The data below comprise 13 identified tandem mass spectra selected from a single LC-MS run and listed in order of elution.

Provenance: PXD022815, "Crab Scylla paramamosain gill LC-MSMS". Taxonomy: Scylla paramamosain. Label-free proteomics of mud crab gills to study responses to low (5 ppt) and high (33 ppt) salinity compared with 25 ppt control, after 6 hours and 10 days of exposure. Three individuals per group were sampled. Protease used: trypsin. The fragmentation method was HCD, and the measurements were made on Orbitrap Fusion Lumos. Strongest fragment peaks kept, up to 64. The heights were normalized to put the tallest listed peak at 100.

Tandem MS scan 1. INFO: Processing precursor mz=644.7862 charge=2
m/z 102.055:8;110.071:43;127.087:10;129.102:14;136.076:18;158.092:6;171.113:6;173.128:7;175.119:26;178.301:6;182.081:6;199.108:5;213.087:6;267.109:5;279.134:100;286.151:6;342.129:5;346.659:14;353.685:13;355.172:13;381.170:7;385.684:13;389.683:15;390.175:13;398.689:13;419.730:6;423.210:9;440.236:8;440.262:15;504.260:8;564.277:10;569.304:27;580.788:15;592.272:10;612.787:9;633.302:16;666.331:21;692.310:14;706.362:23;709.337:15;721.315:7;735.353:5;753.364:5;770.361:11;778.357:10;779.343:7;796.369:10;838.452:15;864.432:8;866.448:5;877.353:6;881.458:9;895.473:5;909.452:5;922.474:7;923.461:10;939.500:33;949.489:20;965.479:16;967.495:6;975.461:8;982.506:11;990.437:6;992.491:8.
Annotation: 175.119 y1 +R | 213.087 b2 +[Gln->pyro-Glu]-QT | 342.129 b3 +E | 592.272 b5 +LH | 721.315 b6 +E | 158.092 y1-NH3 | 504.260 y4-CH4SO | 633.302 y5-CH4SO | 770.361 y6-CH4SO | 564.277 a5 | 612.787 precursor-CH4SO^2 | 102.055 immonium E | 110.071 immonium H
Putative peptide: [Gln->pyro-Glu]-QTELHEM[Oxidation]M[Oxidation]VR - probable
Error: -0.7 ppm | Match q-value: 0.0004

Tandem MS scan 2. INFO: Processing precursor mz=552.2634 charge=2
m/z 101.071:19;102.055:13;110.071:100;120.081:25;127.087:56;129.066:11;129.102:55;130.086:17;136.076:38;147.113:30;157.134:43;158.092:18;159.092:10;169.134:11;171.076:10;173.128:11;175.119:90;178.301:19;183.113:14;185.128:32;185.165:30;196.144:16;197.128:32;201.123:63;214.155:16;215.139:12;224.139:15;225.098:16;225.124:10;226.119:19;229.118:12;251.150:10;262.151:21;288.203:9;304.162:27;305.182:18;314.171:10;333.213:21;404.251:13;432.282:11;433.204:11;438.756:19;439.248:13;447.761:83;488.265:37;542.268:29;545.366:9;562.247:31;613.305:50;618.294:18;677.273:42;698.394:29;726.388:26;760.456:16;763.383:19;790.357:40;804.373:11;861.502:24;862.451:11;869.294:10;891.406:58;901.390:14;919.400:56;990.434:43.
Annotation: 175.119 y1 +R | 304.162 y2 +E | 433.204 y3 +E | 562.247 y4 +E | 677.273 y5 +D | 790.357 y6 +L | 919.400 y7 +E | 990.434 y8 +A | 185.128 b2 +LA | 314.171 b3 +E | 158.092 y1-NH3 | 901.390 y7-H2O | 157.134 a2 | 102.055 immonium E
Putative peptide: LAELDEEER - secure
Error: -1.8 ppm | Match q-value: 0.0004 | Species: Scylla paramamosain

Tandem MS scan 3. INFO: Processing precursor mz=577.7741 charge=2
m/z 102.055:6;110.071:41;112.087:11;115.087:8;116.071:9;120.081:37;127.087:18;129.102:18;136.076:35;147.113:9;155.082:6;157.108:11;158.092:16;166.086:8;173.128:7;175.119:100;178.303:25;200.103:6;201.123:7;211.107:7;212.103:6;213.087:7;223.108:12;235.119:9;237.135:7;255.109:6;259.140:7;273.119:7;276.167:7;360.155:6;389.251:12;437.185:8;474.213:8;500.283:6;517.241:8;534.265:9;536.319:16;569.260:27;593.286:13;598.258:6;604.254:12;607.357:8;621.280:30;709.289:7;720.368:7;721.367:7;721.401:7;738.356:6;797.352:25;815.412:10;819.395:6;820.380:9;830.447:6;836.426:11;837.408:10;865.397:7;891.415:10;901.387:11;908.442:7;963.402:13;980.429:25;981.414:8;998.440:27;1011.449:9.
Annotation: 175.119 y1 +R | 534.265 y4 +PFD | 901.387 y7 +M[Oxidation]GY | 998.440 y8 +P | 621.280 b5 | 865.397 b7 +PF | 980.429 b8 +D | 157.108 y1-H2O | 158.092 y1-NH3 | 273.119 y2-NH3 | 517.241 y4-NH3 | 981.414 y8-NH3 | 237.135 b2-NH3 | 604.254 b5-NH3 | 963.402 b8-NH3 | 593.286 a5 | 837.408 a7 | 569.260 precursor-NH3^2 | 360.155 int(PFD) | 112.087 immonium R-NH3 | 120.081 immonium F | 136.076 immonium Y
Putative peptide: RPM[Oxidation]GYPFDR - secure
Error: -0.2 ppm | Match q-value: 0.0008

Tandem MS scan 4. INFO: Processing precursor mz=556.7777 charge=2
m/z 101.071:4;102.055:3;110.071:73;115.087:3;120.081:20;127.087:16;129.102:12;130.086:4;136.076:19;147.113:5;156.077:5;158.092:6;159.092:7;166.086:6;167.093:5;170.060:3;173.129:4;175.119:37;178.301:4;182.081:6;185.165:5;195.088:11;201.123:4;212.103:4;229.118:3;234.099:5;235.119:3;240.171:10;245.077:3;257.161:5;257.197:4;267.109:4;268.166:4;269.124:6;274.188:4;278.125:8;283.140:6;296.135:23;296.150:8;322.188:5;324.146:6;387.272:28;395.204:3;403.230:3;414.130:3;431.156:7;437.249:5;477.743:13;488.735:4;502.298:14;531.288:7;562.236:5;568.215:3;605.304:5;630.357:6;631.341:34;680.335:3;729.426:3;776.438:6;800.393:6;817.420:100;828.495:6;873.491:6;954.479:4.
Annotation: 175.119 y1 +R | 274.188 y2 +V | 387.272 y3 +L | 502.298 y4 +D | 631.341 y5 +E | 817.420 y6 +W | 954.479 y7 +H | 477.743 y7^2 | 296.135 b3 +TGH | 158.092 y1-NH3 | 257.161 y2-NH3 | 800.393 y6-NH3 | 278.125 b3-H2O | 167.093 int(GH-CO) | 195.088 int(GH) | 201.123 int(DL-CO) | 229.118 int(DL) | 245.077 int(ED) | 296.150 int(HW-CO) | 324.146 int(HW) | 431.156 int(WED) | 568.215 int(HWED) | 102.055 immonium E | 110.071 immonium H | 159.092 immonium W
Putative peptide: TGHWEDLVR - secure
Error: -0.2 ppm | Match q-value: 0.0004 | Species: Scylla paramamosain

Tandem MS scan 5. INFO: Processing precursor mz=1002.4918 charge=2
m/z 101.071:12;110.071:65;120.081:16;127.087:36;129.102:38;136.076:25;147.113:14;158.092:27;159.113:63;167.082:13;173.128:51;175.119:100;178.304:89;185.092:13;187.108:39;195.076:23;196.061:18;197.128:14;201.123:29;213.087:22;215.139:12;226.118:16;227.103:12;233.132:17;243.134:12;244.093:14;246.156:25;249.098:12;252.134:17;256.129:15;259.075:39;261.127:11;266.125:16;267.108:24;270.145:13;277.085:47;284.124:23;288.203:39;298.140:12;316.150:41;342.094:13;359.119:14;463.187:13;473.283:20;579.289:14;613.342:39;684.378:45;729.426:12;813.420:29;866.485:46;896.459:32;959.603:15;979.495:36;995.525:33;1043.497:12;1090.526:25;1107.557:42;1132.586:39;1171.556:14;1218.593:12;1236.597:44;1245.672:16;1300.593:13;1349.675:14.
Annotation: 175.119 y1 +R | 288.203 y2 +L | 729.426 y6 | 866.485 y7 +H | 995.525 y8 +E | 1132.586 y9 +H | 1245.672 y10 +L | 201.123 b2 +SL | 158.092 y1-NH3 | 173.128 a2 | 359.119 int(DDQ) | 101.071 immonium Q | 110.071 immonium H
Putative peptide: SLEDDQALHEHQIAELR - probable
Error: -0.9 ppm | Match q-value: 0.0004 | Species: Scylla paramamosain

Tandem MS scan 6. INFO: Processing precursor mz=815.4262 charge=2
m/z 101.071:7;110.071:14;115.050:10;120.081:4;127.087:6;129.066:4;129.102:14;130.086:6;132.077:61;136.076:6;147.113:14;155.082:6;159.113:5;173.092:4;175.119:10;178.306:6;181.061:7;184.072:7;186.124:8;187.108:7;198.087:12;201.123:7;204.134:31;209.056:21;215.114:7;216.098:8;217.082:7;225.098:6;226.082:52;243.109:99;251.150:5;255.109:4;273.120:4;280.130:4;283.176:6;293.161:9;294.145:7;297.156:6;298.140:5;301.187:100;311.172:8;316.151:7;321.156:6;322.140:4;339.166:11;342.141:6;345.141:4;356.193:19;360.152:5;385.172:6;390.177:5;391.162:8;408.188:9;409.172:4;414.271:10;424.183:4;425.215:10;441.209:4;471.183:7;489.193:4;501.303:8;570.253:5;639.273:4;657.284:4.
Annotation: 147.113 y1 +K | 204.134 y2 +G | 301.187 y3 +P | 414.271 y4 +L | 501.303 y5 +S | 243.109 b2 +NQ | 356.193 b3 +I | 129.102 y1-H2O | 130.086 y1-NH3 | 186.124 y2-H2O | 187.108 y2-NH3 | 283.176 y3-H2O | 225.098 b2-H2O | 226.082 b2-NH3 | 339.166 b3-NH3 | 425.215 b4-H2O | 215.114 a2 | 127.087 int(PG-CO) | 155.082 int(PG) | 198.087 int(SQ-H2O) | 201.123 int(IS) | 216.098 int(SQ) | 217.082 int(SE) | 255.109 int(GSQ-H2O) | 273.120 int(GSQ) | 298.140 int(SEV-H2O) | 316.151 int(SEV) | 345.141 int(QSE) | 360.152 int(GSQS) | 101.071 immonium Q
Putative peptide: NQISVGSQSEVSLPGK - probable
Error: +0.5 ppm | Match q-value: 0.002

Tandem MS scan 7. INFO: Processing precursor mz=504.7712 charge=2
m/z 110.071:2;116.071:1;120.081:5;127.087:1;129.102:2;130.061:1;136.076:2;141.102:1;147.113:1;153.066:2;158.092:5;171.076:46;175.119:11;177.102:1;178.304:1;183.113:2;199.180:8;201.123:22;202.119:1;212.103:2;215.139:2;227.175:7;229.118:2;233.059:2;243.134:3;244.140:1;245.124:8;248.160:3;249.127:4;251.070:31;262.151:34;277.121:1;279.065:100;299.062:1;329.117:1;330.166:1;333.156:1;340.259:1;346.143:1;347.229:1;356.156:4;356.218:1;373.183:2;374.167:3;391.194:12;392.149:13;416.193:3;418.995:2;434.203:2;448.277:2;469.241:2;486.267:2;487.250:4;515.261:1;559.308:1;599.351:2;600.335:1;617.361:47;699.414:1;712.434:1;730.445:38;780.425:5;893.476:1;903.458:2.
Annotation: 147.113 y1 +K | 248.160 y2 +T | 347.229 y3 +V | 448.277 y4 +T | 780.425 y7 +GFQ | 229.118 b2 +DL | 129.102 y1-H2O | 559.308 y5-NH3 | 201.123 a2 | 120.081 immonium F
Putative peptide: DLGFQTVTK - probable
Error: -0.9 ppm | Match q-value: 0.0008 | Species: Scylla paramamosain

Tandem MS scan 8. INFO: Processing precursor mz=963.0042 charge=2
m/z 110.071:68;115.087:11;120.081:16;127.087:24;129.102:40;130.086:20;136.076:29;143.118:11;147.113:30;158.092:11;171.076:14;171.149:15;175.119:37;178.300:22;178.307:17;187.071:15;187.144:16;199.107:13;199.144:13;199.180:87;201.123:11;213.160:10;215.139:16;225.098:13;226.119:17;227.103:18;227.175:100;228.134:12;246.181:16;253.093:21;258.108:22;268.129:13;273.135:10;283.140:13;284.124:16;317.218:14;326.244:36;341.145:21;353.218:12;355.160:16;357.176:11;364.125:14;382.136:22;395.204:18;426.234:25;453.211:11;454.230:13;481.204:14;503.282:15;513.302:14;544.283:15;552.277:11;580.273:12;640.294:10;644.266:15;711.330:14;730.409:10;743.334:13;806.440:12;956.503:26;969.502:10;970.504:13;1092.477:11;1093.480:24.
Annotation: 147.113 y1 +K | 246.181 y2 +V | 317.218 y3 +A | 503.282 y5 +GE | 730.409 y8 +GGI | 956.503 y10 +PE | 227.175 b2 +II | 326.244 b3 +V | 806.440 b7 | 969.502 b8 +Y | 129.102 y1-H2O | 130.086 y1-NH3 | 199.180 a2 | 228.134 int(GGI) | 258.108 int(GEA) | 284.124 int(PEG) | 341.145 int(PEGG) | 357.176 int(EGGI) | 364.125 int(EDH-H2O) | 382.136 int(EDH) | 454.230 int(PEGGI) | 481.204 int(VEDH) | 110.071 immonium H | 136.076 immonium Y
Putative peptide: IIVVEDHYPEGGIGEAVK - secure
Error: -0.2 ppm | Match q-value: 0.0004 | Species: Scylla paramamosain

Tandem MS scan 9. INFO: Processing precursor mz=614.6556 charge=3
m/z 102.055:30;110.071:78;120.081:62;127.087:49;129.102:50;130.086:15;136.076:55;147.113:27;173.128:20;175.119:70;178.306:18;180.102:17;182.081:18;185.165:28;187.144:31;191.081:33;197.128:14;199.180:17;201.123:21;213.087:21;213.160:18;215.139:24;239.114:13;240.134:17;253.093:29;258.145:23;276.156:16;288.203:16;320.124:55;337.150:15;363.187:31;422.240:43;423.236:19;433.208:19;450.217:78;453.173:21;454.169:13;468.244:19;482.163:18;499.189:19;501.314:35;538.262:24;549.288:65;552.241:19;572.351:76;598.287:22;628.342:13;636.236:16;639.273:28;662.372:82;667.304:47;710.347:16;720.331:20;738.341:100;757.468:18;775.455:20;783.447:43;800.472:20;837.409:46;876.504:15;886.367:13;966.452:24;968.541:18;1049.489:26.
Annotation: 147.113 y1 +K | 276.156 y2 +E | 363.187 y3 +S | 450.217 y4 +S | 549.288 y5 +V | 662.372 y6 +L | 775.455 y7 +I | 876.504 y8 +T | 423.236 b4 | 538.262 b5 +D | 667.304 b6 +E | 738.341 b7 +A | 837.409 b8 +V | 966.452 b9 +E | 129.102 y1-H2O | 130.086 y1-NH3 | 258.145 y2-H2O | 720.331 b7-H2O | 1049.489 b10-H2O | 710.347 a7 | 453.173 int(HDEA) | 102.055 immonium E | 110.071 immonium H
Putative peptide: VSVHDEAVETILVSSEK - secure
Error: +1.7 ppm | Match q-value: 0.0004 | Species: Scylla paramamosain

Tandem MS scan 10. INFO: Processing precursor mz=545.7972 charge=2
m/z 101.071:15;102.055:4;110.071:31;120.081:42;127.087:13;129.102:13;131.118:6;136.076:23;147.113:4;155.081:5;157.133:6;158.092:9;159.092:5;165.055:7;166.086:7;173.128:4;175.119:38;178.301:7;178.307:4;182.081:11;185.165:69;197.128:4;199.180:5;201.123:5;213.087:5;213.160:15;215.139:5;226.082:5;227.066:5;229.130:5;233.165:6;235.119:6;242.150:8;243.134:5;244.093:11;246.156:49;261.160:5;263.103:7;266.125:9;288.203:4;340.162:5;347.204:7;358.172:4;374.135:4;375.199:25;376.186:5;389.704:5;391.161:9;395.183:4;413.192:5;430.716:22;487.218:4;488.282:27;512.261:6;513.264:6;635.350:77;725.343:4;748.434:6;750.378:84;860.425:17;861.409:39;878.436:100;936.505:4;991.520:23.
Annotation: 175.119 y1 +R | 246.156 y2 +A | 375.199 y3 +E | 488.282 y4 +L | 635.350 y5 +F | 750.378 y6 +D | 878.436 y7 +Q | 991.520 y8 +L | 213.160 b2 +VL | 158.092 y1-NH3 | 229.130 y2-NH3 | 358.172 y3-NH3 | 860.425 y7-H2O | 861.409 y7-NH3 | 430.716 y7-H2O^2 | 185.165 a2 | 215.139 int(LE-CO) | 233.165 int(FL-CO) | 242.150 int(LQ) | 243.134 int(LE) | 244.093 int(QD) | 261.160 int(FL) | 263.103 int(DF) | 376.186 int(DFL) | 391.161 int(QDF) | 101.071 immonium Q | 102.055 immonium E | 120.081 immonium F
Putative peptide: VLQDFLEAR - secure
Error: -1.8 ppm | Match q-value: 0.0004 | Species: Scylla paramamosain

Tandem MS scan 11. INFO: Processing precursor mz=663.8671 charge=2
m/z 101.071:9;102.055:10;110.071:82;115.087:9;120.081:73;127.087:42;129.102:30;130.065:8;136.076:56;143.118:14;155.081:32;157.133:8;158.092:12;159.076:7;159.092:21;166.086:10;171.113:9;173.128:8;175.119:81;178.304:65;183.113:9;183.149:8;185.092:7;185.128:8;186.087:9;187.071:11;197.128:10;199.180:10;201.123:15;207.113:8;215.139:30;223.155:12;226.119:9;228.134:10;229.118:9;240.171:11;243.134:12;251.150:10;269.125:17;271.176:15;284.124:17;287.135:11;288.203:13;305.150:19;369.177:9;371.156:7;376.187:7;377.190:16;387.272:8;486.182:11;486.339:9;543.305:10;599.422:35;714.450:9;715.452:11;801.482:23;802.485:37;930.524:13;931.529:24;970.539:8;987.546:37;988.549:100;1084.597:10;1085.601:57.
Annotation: 175.119 y1 +R | 288.203 y2 +L | 387.272 y3 +V | 486.339 y4 +V | 599.422 y5 +L | 714.450 y6 +D | 801.482 y7 +S | 930.524 y8 +E | 987.546 y9 +G | 1084.597 y10 +P | 243.134 b2 +LE | 158.092 y1-NH3 | 271.176 y2-NH3 | 215.139 a2 | 284.124 int(EPG) | 371.156 int(PGES) | 486.182 int(PGESD) | 102.055 immonium E
Putative peptide: LEPGESDLVVLR - secure
Error: +0.4 ppm | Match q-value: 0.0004 | Species: Scylla paramamosain

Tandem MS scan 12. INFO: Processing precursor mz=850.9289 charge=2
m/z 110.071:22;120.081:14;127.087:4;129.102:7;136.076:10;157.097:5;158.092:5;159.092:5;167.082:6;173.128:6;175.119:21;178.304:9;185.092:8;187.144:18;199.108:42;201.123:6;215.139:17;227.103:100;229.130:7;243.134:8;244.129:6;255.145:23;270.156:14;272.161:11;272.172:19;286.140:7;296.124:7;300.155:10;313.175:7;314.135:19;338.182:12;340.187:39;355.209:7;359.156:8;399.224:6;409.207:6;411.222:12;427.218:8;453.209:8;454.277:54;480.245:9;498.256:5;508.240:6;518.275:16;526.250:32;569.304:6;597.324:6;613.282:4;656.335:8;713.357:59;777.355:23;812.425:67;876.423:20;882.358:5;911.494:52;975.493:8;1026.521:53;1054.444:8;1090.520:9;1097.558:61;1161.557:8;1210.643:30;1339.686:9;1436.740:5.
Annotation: 175.119 y1 +R | 272.172 y2 +P | 518.275 y4 +VM[Oxidation] | 777.355 y7 +GSD | 876.423 y8 +V | 975.493 y9 +V | 1090.520 y10 +D | 1161.557 y11 +A | 201.123 b2 +LS | 427.218 b4 +PE | 158.092 y1-NH3 | 255.145 y2-NH3 | 355.209 y3-CH4SO | 454.277 y4-CH4SO | 569.304 y5-CH4SO | 656.335 y6-CH4SO | 713.357 y7-CH4SO | 812.425 y8-CH4SO | 911.494 y9-CH4SO | 1026.521 y10-CH4SO | 1097.558 y11-CH4SO | 1210.643 y12-CH4SO | 1339.686 y13-CH4SO | 1436.740 y14-CH4SO | 409.207 b4-H2O | 173.128 a2 | 399.224 a4
Putative peptide: LSPELADVVGSDVM[Oxidation]PR - secure
Error: -1.1 ppm | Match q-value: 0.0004 | Species: Scylla paramamosain

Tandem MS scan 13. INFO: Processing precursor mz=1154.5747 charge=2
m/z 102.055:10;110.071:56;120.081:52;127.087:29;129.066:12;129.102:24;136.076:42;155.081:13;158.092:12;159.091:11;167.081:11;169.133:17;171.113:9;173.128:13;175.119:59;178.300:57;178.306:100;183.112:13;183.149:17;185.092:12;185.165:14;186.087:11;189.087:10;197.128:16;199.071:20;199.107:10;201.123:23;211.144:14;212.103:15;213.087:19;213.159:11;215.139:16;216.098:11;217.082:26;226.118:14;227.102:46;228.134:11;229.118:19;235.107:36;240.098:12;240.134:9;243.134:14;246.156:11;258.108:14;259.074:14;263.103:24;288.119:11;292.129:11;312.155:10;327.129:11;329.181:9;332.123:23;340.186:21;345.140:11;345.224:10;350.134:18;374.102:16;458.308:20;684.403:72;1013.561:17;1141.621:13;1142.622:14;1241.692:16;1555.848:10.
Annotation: 175.119 y1 +R | 246.156 y2 +A | 345.224 y3 +V | 458.308 y4 +I | 684.403 y6 +PE | 1013.561 y9 +SLE | 1141.621 y10 +Q | 263.103 b2 +DF | 350.134 b3 +S | 158.092 y1-NH3 | 332.123 b3-H2O | 235.107 a2 | 327.129 int(SEQ-H2O) | 329.181 int(QSL) | 340.186 int(LEP) | 345.140 int(SEQ) | 102.055 immonium E | 120.081 immonium F | 1142.622 y10 M+1
Putative peptide: DFSEQFNSLVQSLEPEIVAR - probable
Error: -1.5 ppm | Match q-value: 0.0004 | Species: Scylla paramamosain